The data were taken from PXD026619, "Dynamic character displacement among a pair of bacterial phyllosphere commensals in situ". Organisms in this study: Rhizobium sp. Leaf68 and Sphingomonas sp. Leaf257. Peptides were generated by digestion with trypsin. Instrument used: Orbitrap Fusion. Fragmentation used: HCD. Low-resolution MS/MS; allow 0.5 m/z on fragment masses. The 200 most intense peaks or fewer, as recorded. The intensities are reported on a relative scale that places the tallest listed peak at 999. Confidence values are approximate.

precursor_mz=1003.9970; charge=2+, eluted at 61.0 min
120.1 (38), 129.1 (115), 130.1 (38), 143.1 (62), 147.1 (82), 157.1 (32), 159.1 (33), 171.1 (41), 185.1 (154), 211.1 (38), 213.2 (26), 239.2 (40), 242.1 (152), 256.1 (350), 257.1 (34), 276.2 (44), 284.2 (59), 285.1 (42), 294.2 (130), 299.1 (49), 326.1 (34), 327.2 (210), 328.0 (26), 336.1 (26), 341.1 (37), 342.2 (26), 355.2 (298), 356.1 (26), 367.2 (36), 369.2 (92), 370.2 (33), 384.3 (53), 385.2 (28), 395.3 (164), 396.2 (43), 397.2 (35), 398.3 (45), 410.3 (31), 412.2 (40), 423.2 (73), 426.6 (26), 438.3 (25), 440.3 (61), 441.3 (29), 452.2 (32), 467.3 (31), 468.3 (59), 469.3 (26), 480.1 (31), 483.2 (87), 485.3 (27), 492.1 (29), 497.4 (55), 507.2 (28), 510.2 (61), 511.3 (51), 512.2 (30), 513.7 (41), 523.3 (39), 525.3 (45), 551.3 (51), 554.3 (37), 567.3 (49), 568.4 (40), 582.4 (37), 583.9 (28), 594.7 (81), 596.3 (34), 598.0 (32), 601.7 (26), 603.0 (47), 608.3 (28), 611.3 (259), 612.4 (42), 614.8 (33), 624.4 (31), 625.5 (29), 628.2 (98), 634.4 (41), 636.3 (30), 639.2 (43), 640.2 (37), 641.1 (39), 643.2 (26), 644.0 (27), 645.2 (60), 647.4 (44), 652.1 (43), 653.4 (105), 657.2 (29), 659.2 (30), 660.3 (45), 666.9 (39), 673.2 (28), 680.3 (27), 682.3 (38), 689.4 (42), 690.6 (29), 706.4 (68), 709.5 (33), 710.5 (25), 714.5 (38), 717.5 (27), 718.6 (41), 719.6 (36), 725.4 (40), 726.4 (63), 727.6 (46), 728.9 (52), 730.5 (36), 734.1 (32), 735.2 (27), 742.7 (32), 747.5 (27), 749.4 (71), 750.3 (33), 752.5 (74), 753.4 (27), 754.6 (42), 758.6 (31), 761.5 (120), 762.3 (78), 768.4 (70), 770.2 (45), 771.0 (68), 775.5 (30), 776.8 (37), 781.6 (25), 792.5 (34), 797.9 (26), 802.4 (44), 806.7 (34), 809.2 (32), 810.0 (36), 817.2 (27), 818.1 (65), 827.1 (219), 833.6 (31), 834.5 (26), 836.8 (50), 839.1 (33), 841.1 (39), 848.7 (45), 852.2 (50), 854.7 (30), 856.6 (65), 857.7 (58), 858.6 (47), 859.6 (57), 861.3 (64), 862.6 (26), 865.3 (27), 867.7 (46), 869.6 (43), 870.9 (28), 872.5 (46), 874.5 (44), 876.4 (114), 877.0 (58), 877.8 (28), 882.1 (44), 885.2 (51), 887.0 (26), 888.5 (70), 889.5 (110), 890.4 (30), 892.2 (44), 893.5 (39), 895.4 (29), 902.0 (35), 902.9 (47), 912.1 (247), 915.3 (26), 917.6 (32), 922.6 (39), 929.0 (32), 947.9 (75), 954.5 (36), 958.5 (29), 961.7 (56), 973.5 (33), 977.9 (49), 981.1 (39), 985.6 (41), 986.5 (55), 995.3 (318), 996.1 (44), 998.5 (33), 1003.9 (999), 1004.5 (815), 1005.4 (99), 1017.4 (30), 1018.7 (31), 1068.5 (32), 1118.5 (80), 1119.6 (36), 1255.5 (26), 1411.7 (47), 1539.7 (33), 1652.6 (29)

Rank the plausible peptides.
IAAVLQGVHDNYDTDTFK
Certainty: 99%

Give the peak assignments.
120.1 -> immonium F, 129.1 -> y1-H2O, 147.1 -> y1, 157.1 -> a2, 185.1 -> b2, 256.1 -> b3, 276.2 -> y2-H2O, 294.2 -> y2, 355.2 -> b4, 356.1 -> b4 M+1, 395.3 -> y3, 396.2 -> y3 M+1, 440.3 -> a5, 468.3 -> b5, 469.3 -> b5 M+1, 510.2 -> y4, 596.3 -> b6, 611.3 -> y5, 612.4 -> y5 M+1, 636.3 -> b7-NH3, 653.4 -> b7, 726.4 -> y6, 752.5 -> b8, 753.4 -> b8 M+1, 761.5 -> y13-H2O^2, 827.1 -> y14^2, 876.4 -> y15^2, 889.5 -> b9, 890.4 -> b9 M+1, 912.1 -> y16^2, 995.3 -> parent-H2O^2, 1118.5 -> y9, 1119.6 -> y9 M+1, 1255.5 -> y10, 1411.7 -> y12, 1539.7 -> y13

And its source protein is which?
Alanine--tRNA ligase (alaS, A0A7Y7UPD6, Sphingomonas sanguinis), residues 234 to 251; it is shared, with other genes numbering 1.